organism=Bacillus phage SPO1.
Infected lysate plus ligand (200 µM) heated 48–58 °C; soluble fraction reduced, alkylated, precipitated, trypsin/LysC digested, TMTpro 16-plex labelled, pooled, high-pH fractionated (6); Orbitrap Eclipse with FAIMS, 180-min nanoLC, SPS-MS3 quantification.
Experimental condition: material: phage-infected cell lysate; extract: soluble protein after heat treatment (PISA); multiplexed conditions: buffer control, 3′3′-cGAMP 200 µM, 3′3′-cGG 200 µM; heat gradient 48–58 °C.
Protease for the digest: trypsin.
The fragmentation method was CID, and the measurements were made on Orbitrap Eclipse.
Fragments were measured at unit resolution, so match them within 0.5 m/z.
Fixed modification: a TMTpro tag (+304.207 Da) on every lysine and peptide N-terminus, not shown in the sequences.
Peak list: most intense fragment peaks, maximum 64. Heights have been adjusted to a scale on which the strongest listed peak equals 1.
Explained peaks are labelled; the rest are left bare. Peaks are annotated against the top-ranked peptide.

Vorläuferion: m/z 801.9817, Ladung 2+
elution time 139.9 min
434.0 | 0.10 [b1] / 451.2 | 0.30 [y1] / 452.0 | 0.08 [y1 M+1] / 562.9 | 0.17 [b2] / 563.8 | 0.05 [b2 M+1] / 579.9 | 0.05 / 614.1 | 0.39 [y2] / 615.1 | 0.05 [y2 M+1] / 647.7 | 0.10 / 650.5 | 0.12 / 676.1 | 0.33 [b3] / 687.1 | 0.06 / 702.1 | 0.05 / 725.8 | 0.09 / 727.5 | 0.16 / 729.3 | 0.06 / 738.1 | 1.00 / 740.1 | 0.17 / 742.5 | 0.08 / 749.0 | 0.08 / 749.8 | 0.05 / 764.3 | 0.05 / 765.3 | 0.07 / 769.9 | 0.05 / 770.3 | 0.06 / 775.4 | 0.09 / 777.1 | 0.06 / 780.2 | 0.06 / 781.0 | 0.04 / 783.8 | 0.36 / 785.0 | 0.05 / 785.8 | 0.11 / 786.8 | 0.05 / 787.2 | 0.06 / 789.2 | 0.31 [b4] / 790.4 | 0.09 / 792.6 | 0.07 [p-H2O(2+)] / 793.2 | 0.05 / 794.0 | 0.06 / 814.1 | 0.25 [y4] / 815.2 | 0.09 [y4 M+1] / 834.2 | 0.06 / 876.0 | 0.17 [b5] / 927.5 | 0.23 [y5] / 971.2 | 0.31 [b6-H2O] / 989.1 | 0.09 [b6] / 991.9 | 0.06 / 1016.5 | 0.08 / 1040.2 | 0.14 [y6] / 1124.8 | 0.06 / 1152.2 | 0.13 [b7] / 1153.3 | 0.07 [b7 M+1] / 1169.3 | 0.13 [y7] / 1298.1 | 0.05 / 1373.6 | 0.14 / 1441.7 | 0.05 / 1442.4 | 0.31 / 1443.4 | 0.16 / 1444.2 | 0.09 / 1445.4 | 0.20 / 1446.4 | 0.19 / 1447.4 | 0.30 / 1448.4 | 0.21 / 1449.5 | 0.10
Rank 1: EELISIYK, 99%
Elemental formula: C62[13C]14H125N11[15N]4O21; Calculated monoisotopic mass: 1601.9526 Da; Share of listed intensity explained: 39%; Neutral mass: 1601.949 Da; Residues whose order the peaks leave open: none